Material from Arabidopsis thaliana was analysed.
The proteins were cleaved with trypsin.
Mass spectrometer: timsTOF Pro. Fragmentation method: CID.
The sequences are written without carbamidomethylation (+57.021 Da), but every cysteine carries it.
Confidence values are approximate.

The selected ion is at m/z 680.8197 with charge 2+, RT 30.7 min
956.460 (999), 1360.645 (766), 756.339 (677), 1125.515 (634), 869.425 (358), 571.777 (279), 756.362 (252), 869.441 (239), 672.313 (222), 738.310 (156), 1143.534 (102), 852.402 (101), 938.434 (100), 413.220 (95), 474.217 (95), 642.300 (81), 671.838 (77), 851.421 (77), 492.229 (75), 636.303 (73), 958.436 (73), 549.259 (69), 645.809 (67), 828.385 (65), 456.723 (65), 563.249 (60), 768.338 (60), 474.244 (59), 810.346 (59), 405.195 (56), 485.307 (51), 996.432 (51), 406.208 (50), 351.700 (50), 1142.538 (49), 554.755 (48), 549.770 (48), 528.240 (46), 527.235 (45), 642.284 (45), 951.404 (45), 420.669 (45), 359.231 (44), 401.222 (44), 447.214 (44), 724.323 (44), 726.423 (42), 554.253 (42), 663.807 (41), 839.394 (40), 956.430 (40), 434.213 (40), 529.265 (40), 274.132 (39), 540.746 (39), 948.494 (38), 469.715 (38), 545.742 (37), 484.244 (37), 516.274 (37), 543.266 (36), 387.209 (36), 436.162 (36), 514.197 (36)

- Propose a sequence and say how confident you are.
  AFWSINNDHEK - 0.99

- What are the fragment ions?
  {"y3": 413.22, "y4": 528.24, "y5": 642.28, "y6": 756.34, "y7": 869.43, "y8": 956.43, "y9": 1142.54, "y9^2": 571.78, "b3": 405.20, "b4": 492.23, "y6-H2O": 738.31, "y7-H2O": 851.42, "y7-NH3": 852.40, "y8-H2O": 938.43, "y8-H2O^2": 469.72, "y9-NH3": 1125.52, "y9-NH3^2": 563.25, "y10-H2O^2": 636.30, "b4-H2O": 474.22, "precursor-NH3^2": 672.31, "precursor": 1360.65, "WSI internal": 387.21}

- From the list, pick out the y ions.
  y3, y4, y5, y6, y7, y8 and y9.

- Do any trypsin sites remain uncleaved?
  None present.

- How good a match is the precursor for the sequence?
  The theoretical m/z is 680.8177, which gives an error of +3.0 ppm.

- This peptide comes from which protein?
  Tetratricopeptide repeat (TPR)-like superfamily protein (AN1_LOCUS497, A0A654E862), residues 274 to 284; the same sequence is also encoded elsewhere (other genes: 2).